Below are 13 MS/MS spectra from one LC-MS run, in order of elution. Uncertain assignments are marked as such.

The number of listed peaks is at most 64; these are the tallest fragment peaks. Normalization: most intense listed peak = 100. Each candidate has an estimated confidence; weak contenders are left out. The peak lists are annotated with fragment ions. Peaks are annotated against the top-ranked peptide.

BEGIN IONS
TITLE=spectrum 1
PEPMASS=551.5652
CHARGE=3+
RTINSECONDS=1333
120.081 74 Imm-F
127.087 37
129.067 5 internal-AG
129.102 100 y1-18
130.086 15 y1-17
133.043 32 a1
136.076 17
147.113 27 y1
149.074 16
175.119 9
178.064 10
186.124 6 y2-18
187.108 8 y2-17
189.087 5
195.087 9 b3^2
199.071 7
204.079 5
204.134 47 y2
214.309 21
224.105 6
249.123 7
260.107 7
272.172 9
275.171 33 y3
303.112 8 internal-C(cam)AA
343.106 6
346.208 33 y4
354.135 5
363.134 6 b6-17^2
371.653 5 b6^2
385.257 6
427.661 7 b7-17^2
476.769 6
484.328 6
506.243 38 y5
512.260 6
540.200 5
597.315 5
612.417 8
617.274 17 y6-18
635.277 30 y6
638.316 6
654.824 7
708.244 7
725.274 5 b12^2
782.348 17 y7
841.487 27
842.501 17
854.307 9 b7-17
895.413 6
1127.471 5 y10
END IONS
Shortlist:
#1 C(cam)K(carb)GHSEEFEC(cam)AAGK [high, 85%]
#2 another sequence or form [very low, 15%]
PTMs: carbamidomethylation on C1, carbamylation on K2 and carbamidomethylation on C10; Measured neutral mass: 1651.674 Da

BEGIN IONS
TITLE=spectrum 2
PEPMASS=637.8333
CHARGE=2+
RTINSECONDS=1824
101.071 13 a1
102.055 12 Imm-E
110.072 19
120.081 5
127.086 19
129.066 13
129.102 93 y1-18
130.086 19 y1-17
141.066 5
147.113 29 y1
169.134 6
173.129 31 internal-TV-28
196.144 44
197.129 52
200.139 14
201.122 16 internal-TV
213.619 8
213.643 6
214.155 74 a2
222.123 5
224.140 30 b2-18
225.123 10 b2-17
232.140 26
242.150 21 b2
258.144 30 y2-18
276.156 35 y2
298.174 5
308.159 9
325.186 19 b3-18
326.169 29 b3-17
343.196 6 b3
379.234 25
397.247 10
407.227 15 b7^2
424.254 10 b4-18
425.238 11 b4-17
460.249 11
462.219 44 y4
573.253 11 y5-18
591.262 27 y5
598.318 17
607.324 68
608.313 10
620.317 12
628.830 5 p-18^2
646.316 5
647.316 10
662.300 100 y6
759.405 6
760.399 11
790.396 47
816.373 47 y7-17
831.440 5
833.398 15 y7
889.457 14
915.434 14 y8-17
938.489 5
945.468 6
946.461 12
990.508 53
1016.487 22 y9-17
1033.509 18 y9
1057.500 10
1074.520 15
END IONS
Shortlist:
#1 QLTVK(carb)AEGEEK [high, 90%]
PTMs: carbamylation on K5; Measured neutral mass: 1273.652 Da

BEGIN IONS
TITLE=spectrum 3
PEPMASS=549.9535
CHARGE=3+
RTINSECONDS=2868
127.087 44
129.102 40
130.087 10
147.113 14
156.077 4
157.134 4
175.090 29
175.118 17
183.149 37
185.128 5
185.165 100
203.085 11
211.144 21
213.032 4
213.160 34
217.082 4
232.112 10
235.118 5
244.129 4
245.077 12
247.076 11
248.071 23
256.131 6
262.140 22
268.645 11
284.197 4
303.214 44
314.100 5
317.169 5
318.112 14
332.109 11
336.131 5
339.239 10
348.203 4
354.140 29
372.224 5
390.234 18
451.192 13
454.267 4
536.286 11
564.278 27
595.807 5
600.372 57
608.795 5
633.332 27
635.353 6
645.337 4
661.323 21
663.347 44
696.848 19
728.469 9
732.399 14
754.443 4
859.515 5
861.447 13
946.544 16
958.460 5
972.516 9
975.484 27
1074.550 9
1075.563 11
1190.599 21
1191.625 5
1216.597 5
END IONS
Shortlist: no confident match
Measured neutral mass: 1646.839 Da

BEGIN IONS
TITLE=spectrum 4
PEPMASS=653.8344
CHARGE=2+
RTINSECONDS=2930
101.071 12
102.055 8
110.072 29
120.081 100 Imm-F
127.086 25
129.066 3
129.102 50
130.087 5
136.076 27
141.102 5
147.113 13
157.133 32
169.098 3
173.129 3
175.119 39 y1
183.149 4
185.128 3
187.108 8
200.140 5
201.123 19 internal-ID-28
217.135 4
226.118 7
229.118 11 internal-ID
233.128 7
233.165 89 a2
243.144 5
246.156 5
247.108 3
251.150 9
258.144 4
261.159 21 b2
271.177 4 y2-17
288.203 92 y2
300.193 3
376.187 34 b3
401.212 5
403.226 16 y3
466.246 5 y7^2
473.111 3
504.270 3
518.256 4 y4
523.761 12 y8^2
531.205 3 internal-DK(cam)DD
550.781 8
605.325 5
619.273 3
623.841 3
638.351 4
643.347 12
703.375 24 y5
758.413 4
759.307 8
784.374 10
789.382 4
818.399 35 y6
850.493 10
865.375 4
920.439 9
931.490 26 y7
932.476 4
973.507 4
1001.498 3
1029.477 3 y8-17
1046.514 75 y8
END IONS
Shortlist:
#1 FIDIDK(cam)DDLR [moderate, 75%]
#2 another sequence or form [very low, 25%]
Measured neutral mass: 1305.654 Da

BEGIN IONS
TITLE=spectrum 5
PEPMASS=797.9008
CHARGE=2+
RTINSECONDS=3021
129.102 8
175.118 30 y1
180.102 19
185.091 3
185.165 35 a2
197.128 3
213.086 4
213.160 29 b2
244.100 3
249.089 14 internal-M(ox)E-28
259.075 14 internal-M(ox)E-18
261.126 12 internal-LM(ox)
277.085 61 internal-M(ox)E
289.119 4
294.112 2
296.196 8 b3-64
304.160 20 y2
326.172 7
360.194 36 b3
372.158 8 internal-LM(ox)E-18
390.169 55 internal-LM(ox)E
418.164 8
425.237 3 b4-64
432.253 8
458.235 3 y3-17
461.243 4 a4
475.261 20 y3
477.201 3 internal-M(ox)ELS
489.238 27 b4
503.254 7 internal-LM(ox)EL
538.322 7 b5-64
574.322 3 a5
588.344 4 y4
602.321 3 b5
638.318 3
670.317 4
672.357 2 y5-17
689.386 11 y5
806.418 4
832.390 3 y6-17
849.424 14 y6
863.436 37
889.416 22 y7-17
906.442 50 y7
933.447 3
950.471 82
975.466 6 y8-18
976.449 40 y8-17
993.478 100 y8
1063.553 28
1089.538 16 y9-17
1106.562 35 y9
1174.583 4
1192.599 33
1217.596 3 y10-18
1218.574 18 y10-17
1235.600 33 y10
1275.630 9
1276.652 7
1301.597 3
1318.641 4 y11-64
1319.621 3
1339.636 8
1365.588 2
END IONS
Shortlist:
#1 VLM(ox)ELSGC(cam)TLK(carb)ER [high, 90%]
PTMs: oxidation on M3, carbamidomethylation on C8 and carbamylation on K11; Measured neutral mass: 1593.787 Da

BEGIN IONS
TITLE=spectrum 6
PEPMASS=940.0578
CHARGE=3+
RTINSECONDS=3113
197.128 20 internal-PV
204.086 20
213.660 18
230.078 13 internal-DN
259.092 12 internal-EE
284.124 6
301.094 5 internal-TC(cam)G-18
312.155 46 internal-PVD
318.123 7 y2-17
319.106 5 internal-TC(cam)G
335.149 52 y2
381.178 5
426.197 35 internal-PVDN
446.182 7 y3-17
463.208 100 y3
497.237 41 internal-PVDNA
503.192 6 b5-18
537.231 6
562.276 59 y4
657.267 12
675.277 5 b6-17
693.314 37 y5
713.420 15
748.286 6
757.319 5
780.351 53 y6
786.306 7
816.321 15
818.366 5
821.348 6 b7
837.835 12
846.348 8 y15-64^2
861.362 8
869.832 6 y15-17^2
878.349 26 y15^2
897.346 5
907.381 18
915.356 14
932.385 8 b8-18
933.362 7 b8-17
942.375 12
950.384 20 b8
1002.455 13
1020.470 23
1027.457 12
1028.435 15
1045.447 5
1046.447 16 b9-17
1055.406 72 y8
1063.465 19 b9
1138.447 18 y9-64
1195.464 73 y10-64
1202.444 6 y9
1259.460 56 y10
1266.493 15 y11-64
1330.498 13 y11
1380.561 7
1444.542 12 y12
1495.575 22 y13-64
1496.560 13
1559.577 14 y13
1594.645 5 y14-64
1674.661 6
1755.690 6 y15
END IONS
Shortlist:
#1 TTC(cam)GTK(carb)EEIPVDNAGM(ox)DC(cam)SMVQC(cam)R [high, 90%]
PTMs: carbamidomethylation on C3, carbamylation on K6, oxidation on M16, carbamidomethylation on C18 and carbamidomethylation on C23; Measured neutral mass: 2817.152 Da

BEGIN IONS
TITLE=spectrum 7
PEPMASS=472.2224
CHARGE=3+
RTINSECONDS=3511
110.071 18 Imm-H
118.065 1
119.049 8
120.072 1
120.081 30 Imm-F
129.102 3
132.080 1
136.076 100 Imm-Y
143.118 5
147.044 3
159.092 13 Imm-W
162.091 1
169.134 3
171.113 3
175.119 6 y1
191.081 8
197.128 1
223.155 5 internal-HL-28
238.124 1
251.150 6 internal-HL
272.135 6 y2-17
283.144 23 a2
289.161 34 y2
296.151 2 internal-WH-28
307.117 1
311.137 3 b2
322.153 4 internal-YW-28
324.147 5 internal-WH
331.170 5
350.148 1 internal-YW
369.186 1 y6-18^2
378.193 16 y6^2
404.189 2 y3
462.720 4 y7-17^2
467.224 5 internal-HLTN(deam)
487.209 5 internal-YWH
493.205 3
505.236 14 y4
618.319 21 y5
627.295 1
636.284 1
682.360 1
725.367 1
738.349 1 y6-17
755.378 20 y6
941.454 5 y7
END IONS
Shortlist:
#1 YFYWHLTN(deam)NR [very high, 99%]
PTMs: deamidation on N8; Measured neutral mass: 1413.645 Da

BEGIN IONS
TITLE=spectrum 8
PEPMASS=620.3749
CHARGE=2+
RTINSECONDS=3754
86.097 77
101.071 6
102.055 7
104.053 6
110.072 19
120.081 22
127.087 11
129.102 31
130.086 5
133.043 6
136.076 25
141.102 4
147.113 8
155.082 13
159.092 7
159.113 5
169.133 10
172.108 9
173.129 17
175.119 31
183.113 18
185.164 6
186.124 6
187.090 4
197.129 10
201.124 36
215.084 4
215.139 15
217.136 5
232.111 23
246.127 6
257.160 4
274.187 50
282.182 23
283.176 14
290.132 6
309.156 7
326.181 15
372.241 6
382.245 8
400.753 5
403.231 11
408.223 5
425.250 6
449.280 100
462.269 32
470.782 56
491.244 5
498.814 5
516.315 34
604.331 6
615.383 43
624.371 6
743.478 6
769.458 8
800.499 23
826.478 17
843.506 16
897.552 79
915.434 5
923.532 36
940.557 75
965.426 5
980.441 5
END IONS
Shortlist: no peptide assigned
Measured neutral mass: 1238.735 Da

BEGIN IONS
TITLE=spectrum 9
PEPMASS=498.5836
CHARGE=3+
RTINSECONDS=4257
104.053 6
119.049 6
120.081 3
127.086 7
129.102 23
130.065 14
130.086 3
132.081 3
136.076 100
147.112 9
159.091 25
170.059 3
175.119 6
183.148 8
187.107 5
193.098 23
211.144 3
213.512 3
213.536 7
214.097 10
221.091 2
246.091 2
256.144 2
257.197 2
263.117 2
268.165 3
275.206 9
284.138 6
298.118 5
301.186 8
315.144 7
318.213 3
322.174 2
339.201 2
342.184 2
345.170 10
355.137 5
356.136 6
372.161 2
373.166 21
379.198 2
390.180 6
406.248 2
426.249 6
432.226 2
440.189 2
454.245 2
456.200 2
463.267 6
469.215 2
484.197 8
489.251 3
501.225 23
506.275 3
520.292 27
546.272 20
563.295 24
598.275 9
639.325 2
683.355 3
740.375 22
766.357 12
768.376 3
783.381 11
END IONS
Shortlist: no reliable match
Measured neutral mass: 1492.729 Da

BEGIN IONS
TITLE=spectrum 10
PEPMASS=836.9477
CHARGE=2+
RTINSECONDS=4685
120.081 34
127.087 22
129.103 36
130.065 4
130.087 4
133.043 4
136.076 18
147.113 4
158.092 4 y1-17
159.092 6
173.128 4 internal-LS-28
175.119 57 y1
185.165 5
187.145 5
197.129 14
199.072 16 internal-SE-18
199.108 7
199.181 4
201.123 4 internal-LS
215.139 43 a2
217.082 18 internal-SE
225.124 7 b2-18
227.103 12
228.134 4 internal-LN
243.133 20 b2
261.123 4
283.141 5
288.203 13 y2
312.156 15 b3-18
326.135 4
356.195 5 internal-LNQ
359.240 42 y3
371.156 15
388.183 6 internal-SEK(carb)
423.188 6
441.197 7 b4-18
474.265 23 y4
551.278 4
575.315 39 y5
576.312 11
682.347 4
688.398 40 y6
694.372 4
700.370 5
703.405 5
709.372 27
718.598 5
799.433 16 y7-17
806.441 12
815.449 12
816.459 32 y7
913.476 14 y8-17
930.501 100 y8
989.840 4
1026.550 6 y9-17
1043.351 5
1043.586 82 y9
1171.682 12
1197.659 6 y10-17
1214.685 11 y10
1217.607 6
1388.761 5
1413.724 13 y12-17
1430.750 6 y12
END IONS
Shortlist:
#1 ELSEK(carb)LNQLTDAIR [high, 90%]
PTMs: carbamylation on K5; Measured neutral mass: 1671.881 Da

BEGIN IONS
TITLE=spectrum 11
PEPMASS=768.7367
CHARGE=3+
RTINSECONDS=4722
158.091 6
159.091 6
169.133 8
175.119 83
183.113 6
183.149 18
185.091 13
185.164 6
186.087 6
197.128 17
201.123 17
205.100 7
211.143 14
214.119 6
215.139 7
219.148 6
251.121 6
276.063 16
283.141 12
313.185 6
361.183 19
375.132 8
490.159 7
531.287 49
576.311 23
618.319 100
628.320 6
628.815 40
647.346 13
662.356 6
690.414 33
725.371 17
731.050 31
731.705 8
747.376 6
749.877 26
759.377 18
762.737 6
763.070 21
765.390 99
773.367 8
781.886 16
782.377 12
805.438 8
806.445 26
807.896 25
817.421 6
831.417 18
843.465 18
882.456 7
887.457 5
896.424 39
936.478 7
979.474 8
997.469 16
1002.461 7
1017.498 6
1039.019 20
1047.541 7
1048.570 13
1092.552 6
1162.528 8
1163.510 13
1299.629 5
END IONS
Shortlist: unknown
Measured neutral mass: 2303.188 Da

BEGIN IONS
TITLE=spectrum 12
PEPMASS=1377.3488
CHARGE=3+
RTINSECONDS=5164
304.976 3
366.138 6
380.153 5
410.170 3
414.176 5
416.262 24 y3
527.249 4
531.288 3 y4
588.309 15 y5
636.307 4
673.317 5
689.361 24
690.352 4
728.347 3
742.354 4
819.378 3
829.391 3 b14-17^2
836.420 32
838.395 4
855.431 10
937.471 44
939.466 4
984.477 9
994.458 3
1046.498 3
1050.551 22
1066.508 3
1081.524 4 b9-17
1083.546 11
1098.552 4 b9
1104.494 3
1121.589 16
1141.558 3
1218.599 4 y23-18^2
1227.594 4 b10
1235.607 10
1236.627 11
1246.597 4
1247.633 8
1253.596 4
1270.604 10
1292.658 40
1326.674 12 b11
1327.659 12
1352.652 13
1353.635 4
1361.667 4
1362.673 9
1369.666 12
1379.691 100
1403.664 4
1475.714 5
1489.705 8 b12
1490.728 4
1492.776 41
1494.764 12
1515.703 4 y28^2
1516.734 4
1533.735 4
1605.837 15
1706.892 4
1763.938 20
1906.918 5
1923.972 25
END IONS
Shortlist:
#1 DKPKTDNWLEVYNAETSNIC(cam)GTLISGNALTFSGDQLR isolated at M+2 [low, 60%]
#2 another sequence or form [low, 40%]
Measured neutral mass: 4129.025 Da (M+2 peak)

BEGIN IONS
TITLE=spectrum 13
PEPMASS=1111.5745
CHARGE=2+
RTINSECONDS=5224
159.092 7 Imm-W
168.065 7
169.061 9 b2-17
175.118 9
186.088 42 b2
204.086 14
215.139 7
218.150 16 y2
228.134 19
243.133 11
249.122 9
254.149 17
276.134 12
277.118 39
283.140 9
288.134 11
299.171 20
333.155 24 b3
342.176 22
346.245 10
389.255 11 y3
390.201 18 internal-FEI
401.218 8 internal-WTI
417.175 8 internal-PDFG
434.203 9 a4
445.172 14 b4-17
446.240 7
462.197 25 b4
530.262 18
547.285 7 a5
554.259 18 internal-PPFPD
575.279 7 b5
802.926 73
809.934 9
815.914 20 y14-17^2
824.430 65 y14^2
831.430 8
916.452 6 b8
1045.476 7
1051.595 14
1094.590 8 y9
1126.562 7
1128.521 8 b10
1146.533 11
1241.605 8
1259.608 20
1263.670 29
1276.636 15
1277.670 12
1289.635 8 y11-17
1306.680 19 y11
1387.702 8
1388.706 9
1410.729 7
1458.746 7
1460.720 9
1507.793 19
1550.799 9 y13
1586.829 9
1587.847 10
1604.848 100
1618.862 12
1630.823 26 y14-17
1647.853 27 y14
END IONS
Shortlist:
#1 GQFEIPPFPDFGTWTIK(carb)AK [very low, 30%]
#2 GQFELPPFPDFGTWTIK(carb)AK [very low, 10%]
#3 another sequence or form [low, 60%]
Measured neutral mass: 2221.134 Da

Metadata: Organism of origin: Dreissena polymorpha. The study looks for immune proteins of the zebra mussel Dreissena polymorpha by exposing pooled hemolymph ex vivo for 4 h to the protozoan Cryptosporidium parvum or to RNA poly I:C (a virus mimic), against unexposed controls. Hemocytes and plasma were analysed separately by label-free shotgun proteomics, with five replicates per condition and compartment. Proteins were cut into peptides with trypsin. The experiment used Q Exactive HF as its mass spectrometer.